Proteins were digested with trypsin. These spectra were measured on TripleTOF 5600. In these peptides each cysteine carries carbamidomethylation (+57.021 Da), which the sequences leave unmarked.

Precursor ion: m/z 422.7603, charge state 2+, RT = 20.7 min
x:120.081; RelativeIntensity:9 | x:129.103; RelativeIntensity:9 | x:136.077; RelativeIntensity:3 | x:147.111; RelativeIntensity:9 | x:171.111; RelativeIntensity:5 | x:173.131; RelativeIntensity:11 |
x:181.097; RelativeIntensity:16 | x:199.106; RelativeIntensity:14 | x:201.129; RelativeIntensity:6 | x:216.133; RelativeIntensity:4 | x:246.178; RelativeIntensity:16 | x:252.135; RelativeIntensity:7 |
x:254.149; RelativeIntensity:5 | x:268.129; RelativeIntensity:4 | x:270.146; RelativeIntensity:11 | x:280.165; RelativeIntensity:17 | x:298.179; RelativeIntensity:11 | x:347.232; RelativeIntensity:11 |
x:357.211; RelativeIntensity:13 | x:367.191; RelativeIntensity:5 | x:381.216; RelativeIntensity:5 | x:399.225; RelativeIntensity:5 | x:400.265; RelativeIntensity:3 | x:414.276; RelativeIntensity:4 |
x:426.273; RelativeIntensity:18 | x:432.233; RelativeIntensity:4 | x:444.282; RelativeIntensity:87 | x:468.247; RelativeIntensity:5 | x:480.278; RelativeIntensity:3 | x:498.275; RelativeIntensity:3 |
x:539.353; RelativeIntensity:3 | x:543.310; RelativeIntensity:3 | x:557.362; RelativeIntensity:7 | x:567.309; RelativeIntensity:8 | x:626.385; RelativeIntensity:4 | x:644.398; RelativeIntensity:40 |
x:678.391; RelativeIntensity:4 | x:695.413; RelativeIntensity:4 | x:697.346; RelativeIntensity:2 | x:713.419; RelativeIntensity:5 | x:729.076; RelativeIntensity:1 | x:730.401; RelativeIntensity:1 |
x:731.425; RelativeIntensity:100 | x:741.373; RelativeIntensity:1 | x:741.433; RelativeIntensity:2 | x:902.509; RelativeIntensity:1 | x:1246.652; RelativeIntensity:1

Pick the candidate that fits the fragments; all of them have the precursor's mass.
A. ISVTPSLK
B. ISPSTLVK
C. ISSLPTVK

Best fit: C

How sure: firm
Peak identities: y1-H2O 129.103 | y1 147.111 | PT-CO internal 171.111 | a2 173.131 | PT-H2O internal 181.097 | PT internal 199.106 | y2 246.178 | b3-H2O 270.146 | y3 347.232 | y7-H2O++ 357.211 | y4-H2O 426.273 | y4 444.282 | b5-H2O 480.278 | y5-H2O 539.353 | y5 557.362 | y6-H2O 626.385 | y6 644.398 | y7-H2O 713.419 | y7 731.425